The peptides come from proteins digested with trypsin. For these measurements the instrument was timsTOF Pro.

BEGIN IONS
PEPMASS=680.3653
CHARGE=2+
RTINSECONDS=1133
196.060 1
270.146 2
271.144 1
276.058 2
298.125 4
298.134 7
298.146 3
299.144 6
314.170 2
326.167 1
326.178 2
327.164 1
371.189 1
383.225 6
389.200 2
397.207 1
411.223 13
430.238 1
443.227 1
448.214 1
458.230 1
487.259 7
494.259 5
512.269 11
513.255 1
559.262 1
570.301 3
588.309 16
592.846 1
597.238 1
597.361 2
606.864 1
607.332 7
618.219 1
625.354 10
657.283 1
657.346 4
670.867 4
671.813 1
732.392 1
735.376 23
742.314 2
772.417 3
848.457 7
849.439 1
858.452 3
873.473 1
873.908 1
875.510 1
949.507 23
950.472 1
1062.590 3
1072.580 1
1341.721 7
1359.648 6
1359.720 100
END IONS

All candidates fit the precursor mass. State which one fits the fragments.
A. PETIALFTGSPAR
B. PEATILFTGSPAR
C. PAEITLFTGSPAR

C, which is PAEITLFTGSPAR. Count of matched b and y ions: 9 for A, 11 for B and 13 for C.

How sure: firm, 99%
Peak annotations:
  430.238 y4
  487.259 y5
  588.309 y6
  735.376 y7
  848.457 y8
  949.507 y9
  1062.590 y10
  298.134 b3
  411.223 b4
  512.269 b5
  625.354 b6
  772.417 b7
  873.473 b8
  326.178 y3-NH3
  570.301 y6-H2O
  494.259 b5-H2O
  270.146 a3
  383.225 a4
  597.361 a6
  1359.720 precursor
  314.170 internal AEI